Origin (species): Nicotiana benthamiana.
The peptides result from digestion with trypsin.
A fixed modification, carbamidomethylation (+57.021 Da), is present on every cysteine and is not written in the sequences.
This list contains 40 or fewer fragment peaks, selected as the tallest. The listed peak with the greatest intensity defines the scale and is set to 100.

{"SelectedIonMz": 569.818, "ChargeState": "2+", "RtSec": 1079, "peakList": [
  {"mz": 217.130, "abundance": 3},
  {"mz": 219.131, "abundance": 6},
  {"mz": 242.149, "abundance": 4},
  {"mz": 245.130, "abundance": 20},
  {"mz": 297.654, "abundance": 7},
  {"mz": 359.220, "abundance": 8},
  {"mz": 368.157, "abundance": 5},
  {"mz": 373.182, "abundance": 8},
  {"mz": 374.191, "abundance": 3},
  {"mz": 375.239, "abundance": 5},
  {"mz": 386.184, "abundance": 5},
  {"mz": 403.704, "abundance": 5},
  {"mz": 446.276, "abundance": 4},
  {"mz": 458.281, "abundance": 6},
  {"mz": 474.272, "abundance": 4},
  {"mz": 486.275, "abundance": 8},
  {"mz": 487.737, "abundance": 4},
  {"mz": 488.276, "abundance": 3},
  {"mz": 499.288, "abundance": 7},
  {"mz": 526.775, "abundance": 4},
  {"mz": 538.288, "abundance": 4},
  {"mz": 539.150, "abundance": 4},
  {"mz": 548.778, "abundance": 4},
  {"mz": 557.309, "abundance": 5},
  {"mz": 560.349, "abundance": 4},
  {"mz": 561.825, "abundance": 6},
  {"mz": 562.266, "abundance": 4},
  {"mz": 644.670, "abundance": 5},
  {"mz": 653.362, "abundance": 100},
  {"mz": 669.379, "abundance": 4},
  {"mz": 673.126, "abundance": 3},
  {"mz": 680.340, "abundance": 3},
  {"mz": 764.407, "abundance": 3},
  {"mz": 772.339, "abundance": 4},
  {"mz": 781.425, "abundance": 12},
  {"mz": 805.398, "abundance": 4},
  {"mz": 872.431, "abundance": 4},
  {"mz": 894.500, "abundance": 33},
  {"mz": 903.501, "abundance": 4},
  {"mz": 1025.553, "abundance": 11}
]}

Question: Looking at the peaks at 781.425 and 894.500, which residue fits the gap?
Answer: It works out to 113.075, which fits leucine or isoleucine (L/I) (residue mass 113.084).

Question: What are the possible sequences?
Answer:
* LMLQPGGPPTK (0.99)

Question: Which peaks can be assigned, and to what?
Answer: 242.15: internal-LQ | 245.13: b2 | 458.28: a4 | 486.28: b4 | 499.29: y5 | 538.29: y6-18 | 653.36: y7 | 680.34: b7-17 | 764.41: y8-17 | 781.43: y8 | 894.50: y9 | 1025.55: y10

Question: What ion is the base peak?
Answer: m/z 653.362 is assigned as y7, that is, the last 7 residues (PGGPPTK), charge 1+.

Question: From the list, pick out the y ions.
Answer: y5, y7, y8, y9 and y10.

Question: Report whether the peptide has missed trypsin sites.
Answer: Count: 0.